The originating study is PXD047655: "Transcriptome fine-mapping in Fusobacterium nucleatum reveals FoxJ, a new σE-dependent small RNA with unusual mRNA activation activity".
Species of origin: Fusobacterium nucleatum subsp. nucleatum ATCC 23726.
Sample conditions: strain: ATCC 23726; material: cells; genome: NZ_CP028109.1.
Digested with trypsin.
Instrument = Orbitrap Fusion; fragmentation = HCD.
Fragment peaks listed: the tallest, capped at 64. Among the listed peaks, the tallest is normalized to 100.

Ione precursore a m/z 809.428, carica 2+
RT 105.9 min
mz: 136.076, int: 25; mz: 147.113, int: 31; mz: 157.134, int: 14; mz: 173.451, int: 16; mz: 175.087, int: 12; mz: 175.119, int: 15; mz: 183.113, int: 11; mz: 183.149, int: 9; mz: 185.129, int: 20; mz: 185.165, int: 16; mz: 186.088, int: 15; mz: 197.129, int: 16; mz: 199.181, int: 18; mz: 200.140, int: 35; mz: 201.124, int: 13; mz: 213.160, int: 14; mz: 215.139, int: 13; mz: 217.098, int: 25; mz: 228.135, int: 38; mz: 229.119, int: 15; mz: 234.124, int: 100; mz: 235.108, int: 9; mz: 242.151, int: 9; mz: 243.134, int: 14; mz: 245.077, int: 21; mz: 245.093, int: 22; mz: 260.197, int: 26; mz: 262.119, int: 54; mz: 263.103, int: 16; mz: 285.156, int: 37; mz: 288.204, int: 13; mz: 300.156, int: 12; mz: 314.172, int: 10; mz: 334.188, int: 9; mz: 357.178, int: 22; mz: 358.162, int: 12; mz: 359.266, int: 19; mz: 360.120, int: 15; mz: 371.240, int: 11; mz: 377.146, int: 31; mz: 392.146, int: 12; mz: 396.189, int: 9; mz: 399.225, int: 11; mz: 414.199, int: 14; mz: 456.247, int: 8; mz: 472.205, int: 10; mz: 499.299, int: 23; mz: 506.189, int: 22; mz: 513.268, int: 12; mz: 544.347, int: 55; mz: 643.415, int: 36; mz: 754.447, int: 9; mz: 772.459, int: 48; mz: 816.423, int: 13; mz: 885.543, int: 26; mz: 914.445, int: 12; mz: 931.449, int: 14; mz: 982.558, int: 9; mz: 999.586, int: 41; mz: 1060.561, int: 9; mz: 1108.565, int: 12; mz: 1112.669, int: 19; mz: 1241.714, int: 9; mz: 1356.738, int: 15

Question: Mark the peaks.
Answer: y1 +K = 147.113, y2 +L = 260.197, y3 +V = 359.266, y5 +GQ = 544.347, y6 +V = 643.415, y7 +E = 772.459, y8 +I = 885.543, y9 +N = 999.586, y10 +L = 1112.669, y11 +E = 1241.714, y12 +D = 1356.738, b2 +NF = 262.119, b3 +D = 377.146, b4 +E = 506.189, y7-H2O = 754.447, y9-NH3 = 982.558, b2-NH3 = 245.093, b3-NH3 = 360.120, a2 = 234.124, VL-CO internal = 185.165, GQ internal = 186.088, LN-CO internal = 200.140, EV-CO internal = 201.124, VL internal = 213.160, EL-CO internal = 215.139, LN internal = 228.135, EV internal = 229.119, FD-CO internal = 235.108, EL internal = 243.134, DE internal = 245.077, FD internal = 263.103, VGQ internal = 285.156, ELN internal = 357.178, DEL internal = 358.162, FDE internal = 392.146, EVGQ internal = 414.199, NIEV internal = 456.247, DELN internal = 472.205

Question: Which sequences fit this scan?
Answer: NFDELNIEVGQVLK
Confidence: very high
Other candidates: nothing close
Probably co-isolated: LIDGETGIDLITSYDTTDQPVR/3 at m/z 808.07, with y1 = 175.119, y3 = 371.240, b4 = 399.225, y4 = 499.299, y7 = 816.423, b9 = 914.445, y8 = 931.449